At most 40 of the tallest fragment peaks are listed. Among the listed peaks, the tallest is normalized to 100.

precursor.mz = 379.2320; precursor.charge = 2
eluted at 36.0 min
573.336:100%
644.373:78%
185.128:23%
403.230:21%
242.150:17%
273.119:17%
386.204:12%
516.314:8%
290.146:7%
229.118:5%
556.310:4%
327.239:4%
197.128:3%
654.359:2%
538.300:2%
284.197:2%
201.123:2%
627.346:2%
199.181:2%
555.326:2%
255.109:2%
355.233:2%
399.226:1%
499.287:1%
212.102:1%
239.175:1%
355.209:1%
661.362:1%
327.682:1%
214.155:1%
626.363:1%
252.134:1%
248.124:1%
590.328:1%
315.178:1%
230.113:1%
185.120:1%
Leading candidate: LAGLLDR
Conf.: 99%
Other contenders: nothing close
Modifications: none
Theoretical neutral mass: 756.4494 Da
Backbone bonds with an ion: 5 of 6
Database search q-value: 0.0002
Source protein: Alanine--tRNA ligase (alaS, Q8KG04)
Residues: 758-764
Protein's organism: Chlorobaculum tepidum
Precursor neutral mass: 756.449 Da
Order not fixed by the main ion series: D6-R7
Annotated peaks:
573.336 y5
644.373 y6
185.128 b2
403.230 y3
242.150 b3
273.119 y2-NH3
386.204 y3-NH3
516.314 y4
290.146 y2
229.118 internal LD
556.310 y5-NH3
327.239 a4
284.197 internal GLL
201.123 internal LD-CO
627.346 y6-NH3
555.326 y5-H2O
355.233 b4
399.226 internal GLLD
499.287 y4-NH3
214.155 a3
626.363 y6-H2O

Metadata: organism=Chlorobaculum tepidum TLS. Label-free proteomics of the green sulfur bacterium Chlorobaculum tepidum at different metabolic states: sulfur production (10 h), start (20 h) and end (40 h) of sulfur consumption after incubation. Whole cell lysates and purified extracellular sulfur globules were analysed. Enzyme used for proteolysis: trypsin. Fragmentation by HCD.